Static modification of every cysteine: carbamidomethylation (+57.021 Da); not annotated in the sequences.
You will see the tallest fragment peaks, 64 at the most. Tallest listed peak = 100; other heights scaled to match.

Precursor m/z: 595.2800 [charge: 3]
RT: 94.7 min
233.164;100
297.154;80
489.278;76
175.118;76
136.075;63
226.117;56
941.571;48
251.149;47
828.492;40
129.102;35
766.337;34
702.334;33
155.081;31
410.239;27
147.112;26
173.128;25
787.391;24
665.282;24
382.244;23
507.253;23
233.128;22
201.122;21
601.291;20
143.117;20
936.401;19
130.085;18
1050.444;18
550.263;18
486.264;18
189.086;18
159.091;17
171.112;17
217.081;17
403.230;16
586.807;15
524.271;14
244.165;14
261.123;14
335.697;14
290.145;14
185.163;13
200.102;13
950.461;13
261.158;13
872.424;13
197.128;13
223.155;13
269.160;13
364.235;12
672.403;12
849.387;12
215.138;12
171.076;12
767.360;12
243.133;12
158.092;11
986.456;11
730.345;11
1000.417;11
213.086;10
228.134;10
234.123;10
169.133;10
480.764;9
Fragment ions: 175.12 y1 +R; 290.15 y2 +D; 403.23 y3 +L; 550.26 y4 +M[+15.9949]; 766.34 y6 +TD; 261.16 b2 +FI; 486.26 b5 +PGA; 158.09 y1-NH3; 601.29 y5-CH4SO; 702.33 y6-CH4SO; 936.40 y8-CH4SO; 1050.44 y9-CH4SO; 233.16 a2; 200.10 internal GAA; 226.12 internal PGA; 297.15 internal PGAA; 410.24 internal PGAAL
Ranking:
#1 FIPGAALNSM[+15.9949]TDM[+15.9949]LDR, high, 90%
PTMs: oxidation on M10 and oxidation on M13; Formula: C75H122N20O26S2; Precursor mass error: -5.5 ppm; Matched intensity: 37%; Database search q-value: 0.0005; Residues whose order the peaks leave open: F1-I2, P3-A5, A6-M10, T11-D12

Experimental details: Sample from Mus musculus. Sample details: treatment: proximity labeling with Lamp1 bait. Enzyme: trypsin. Setup: Q Exactive, HCD.